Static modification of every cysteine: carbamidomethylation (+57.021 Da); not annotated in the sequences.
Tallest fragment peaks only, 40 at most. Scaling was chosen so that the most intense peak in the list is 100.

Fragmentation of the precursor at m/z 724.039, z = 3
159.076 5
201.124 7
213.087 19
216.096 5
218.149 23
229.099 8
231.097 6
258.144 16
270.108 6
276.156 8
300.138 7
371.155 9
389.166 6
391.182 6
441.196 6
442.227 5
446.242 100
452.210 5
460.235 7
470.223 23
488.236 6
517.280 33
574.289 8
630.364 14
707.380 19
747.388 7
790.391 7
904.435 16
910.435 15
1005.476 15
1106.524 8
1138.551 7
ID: KLQEAHPDIDIYTAALDEK
Match confidence: 90%
Modified residues: none
Formula: C96H152N24O33
Matched intensity: 20%
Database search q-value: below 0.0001
Source protein: Uracil phosphoribosyltransferase (upp, Q8DST6)
Taxon: Streptococcus mutans
Neutral mass: 2169.095 Da
Residues whose order the peaks leave open: K1-H6, P7-D8, I11-Y12, T13-L16, E18-K19
Fragment matches: b6 (707.380), y2-H2O (258.144), b10++ (574.289), y2 (276.156), y7 (747.388), b8++ (460.235), y10 (1138.551), int(PDID) (441.196), y3 (391.182), int(LQEA) (442.227)

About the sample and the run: The sample was taken from Streptococcus mutans serotype C. Enzyme used for proteolysis: trypsin. These spectra were measured on Q Exactive HF.